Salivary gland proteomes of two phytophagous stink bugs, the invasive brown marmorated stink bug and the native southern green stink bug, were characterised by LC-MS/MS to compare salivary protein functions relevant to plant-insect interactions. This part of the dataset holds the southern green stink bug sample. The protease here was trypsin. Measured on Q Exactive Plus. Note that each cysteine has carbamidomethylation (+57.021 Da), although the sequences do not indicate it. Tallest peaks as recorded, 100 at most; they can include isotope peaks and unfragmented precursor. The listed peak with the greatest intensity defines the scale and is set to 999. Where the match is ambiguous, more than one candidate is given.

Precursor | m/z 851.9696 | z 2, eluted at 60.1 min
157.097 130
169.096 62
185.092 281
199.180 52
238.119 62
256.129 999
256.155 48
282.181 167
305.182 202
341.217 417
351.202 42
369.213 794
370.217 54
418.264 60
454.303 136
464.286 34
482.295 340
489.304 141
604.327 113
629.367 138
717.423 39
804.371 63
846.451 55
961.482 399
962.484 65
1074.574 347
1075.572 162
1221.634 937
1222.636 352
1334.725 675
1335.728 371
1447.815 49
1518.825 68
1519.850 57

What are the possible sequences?
SPAIIFIDELDAIGTK [confident]

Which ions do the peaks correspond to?
157.097 -> a2; 169.096 -> int PA; 185.092 -> b2; 238.119 -> b3-H2O; 256.129 -> b3; 282.181 -> int PAI; 305.182 -> y3; 341.217 -> a4; 351.202 -> b4-H2O; 369.213 -> b4; 370.217 -> b4 iso1; 418.264 -> y4; 454.303 -> a5; 464.286 -> b5-H2O; 482.295 -> b5; 489.304 -> y5; 604.327 -> y6; 629.367 -> b6; 717.423 -> y7; 846.451 -> y8; 961.482 -> y9; 962.484 -> y9 iso1; 1074.574 -> y10; 1075.572 -> y10 iso1; 1221.634 -> y11; 1222.636 -> y11 iso1; 1334.725 -> y12; 1335.728 -> y12 iso1; 1447.815 -> y13; 1518.825 -> y14

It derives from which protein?
AAA+ ATPase domain-containing protein (NEZAVI_LOCUS3951, A0A9P0E7W7), residues 270 to 285.